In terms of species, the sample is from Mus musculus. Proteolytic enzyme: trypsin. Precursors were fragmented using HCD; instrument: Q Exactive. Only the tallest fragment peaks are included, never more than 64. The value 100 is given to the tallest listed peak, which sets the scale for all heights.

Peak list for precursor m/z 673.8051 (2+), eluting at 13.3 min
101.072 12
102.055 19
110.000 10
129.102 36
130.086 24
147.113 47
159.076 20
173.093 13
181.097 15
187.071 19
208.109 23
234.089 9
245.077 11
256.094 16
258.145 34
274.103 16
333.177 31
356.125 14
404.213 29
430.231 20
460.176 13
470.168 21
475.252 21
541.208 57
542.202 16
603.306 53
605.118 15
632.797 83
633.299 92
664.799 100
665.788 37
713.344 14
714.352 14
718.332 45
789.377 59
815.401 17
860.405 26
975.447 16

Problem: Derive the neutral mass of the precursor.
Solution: The calculation (m/z − 1.00728) × 2 returns 1345.596 Da.

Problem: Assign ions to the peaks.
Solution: y1+ +K 147.113, y3+ +GE 333.177, y4+ +A 404.213, y5+ +A 475.252, y7+ +GA 603.306, y8+ +D 718.332, y9+ +A 789.377, y10+ +A 860.405, y1-H2O+ 129.102, y1-NH3+ 130.086, y2-H2O+ 258.145, b2-H2O+ 208.109, b3-NH3+ 356.125, b4-NH3+ 470.168, b5-NH3+ 541.208, a1+ 101.072, prec-H2O++ 664.799, internal AD-CO 159.076, internal AD 187.071, immonium E 102.055

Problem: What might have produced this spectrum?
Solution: QPM(+15.99)NAADGAAAGEK - 99%

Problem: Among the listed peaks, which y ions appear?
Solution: y1, y3, y4, y5, y7, y8, y9 and y10.

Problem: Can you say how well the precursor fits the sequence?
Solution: Compared with the calculated m/z (673.8039), the error amounts to +1.8 ppm.

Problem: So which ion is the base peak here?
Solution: The signal at m/z 664.799 corresponds to prec-H2O++, namely the whole peptide after loss of water.

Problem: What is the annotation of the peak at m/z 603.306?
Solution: The signal at m/z 603.306 corresponds to y7+, namely the last 7 residues (GAAAGEK), charge 1+.